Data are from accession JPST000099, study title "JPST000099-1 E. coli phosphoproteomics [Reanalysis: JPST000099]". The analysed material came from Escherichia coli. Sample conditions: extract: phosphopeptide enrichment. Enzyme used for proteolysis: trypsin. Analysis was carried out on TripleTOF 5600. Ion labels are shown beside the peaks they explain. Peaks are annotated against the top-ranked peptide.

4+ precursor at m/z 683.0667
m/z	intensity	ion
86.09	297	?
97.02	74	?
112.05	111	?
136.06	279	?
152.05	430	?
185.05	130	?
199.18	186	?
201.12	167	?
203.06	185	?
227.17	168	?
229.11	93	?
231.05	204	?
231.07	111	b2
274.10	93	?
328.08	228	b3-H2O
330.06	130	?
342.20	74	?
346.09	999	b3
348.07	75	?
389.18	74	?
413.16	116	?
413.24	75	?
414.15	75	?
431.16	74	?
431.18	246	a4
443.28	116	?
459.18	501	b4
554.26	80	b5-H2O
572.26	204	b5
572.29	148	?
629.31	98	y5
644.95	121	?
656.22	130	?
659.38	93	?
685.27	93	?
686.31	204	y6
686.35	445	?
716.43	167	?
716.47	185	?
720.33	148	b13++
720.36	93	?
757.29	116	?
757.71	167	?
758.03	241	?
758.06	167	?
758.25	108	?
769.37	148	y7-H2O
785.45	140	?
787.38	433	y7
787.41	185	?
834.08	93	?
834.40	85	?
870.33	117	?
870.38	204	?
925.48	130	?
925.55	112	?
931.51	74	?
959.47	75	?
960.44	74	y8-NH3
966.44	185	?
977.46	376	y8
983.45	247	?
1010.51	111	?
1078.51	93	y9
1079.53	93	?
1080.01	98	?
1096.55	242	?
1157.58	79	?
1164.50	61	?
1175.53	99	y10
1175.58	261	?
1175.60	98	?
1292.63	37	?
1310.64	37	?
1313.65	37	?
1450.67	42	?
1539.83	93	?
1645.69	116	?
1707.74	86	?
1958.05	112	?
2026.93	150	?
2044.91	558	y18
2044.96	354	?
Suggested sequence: DDDILILTADHGC[Carbamidomethyl]DPTW[Trp->Kynurenin]TGTDHTR - about even
Precursor neutral mass: 2728.238 Da